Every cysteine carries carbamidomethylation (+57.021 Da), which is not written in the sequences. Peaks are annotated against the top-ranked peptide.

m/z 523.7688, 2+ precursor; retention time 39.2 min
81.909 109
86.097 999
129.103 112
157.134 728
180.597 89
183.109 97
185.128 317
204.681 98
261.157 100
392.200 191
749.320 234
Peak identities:
y3 +GGK	261.16
y4 +M	392.20
y9	749.32
b2 +AI	185.13
y1-H2O	129.10
a2	157.13
immonium L/I	86.10
Likeliest peptide: AIIGDGGAMGGK
Estimated confidence: 0.90
PTMs: none
Calculated monoisotopic mass: 1045.5226 Da
Mass error: +0.4 ppm
Bonds covered: 4 of 11
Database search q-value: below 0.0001
Observed mass: 1045.523 Da

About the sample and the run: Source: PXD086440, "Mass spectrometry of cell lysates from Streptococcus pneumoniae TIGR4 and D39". The study's record names Streptococcus pneumoniae TIGR4 and Streptococcus pneumoniae D39. The protein sample was treated with trypsin for digestion. Mass spectrometer used: Q Exactive HF.